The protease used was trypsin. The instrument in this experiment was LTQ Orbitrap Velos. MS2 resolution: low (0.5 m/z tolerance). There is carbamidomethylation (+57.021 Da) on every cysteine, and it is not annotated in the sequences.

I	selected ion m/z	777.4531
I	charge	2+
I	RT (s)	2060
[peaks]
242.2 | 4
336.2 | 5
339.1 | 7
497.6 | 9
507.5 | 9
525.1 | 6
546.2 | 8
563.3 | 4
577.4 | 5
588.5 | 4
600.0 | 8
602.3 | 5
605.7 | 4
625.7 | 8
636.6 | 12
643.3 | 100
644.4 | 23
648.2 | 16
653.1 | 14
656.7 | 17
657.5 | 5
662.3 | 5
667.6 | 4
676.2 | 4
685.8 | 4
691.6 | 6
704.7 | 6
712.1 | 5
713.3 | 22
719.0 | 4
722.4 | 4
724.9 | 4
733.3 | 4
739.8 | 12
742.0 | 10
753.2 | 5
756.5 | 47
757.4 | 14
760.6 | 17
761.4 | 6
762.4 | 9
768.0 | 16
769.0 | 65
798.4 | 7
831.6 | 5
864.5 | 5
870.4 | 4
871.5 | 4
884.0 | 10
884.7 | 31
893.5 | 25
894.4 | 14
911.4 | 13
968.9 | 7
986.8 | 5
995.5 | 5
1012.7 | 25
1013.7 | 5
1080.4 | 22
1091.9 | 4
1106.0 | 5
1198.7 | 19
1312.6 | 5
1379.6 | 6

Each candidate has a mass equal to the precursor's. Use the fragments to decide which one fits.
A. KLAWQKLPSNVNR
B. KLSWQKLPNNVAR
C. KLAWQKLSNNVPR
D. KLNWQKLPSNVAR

Answer: D

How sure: 99%
Interpreted peaks: 242.2 b_2, 339.1 b_3-NH3, 546.2 y_5, 600.0 y_10^2+, 643.3 y_6, 644.4 y_6 iso1, 713.3 y_12^2+, 756.5 y_7, 757.4 y_7 iso1, 798.4 b_6, 884.7 y_8, 893.5 b_7-H2O, 894.4 b_7-H2O iso1, 911.4 b_7, 995.5 y_9-NH3, 1012.7 y_9, 1013.7 y_9 iso1, 1198.7 y_10, 1312.6 y_11, 1379.6 b_12